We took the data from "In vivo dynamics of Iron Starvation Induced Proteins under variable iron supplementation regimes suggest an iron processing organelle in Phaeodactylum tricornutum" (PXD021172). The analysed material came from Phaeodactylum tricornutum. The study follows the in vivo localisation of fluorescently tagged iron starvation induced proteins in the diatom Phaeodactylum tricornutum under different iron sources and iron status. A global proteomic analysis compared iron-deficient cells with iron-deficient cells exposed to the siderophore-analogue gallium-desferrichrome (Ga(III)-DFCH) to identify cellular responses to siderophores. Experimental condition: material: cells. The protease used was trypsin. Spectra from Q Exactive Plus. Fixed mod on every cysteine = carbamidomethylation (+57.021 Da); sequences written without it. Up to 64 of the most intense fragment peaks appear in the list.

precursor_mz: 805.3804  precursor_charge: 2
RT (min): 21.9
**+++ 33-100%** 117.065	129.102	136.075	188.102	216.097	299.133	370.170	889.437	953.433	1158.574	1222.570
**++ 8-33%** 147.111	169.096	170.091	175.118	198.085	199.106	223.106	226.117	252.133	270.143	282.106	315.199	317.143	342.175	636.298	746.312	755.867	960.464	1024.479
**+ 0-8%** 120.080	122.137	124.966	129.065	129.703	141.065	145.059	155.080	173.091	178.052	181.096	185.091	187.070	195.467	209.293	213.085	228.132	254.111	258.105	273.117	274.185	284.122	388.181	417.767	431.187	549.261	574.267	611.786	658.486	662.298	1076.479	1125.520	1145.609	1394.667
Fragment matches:
147.111,y1 +K
315.199,y3 +PA
549.261,y5 +SM[Oxidation]
636.298,y6 +S
953.433,y9 +PGY
1024.479,y10 +A
1125.520,y11 +T
1222.570,y12 +P
611.786,y12++
1394.667,y14 +TA
145.059,b2 +GS
216.097,b3 +A
317.143,b4 +T
388.181,b5 +A
129.102,y1-H2O
889.437,y9-CH4SO
1158.574,y12-CH4SO
198.085,b3-H2O
299.133,b4-H2O
370.170,b5-H2O
117.065,a2
188.102,a3
155.080,int. PG
169.096,int. AP
173.091,int. AT
181.096,int. PT-H2O
199.106,int. PT
226.117,int. APG
252.133,int. TAP-H2O
270.143,int. TAP
136.075,immonium Y
Top hit: GSATAPTAPGYSSM[Oxidation]PAK (98%)
Chemical formula: C68H108N18O25S; Calculated monoisotopic mass: 1608.7454 Da; Error: +0.5 ppm; Matched intensity: 76%; Backbone bonds with an ion: 11 of 16; Protein match: Uncharacterized protein (PHATRDRAFT_49957, B7GCF7); Location: 85-101; Protein's organism: Phaeodactylum tricornutum; Neutral mass: 1608.746 Da; Termini: one end was not made by the enzyme; Residues whose order the peaks leave open: G1-S2, P9-Y11, S13-M14, P15-A16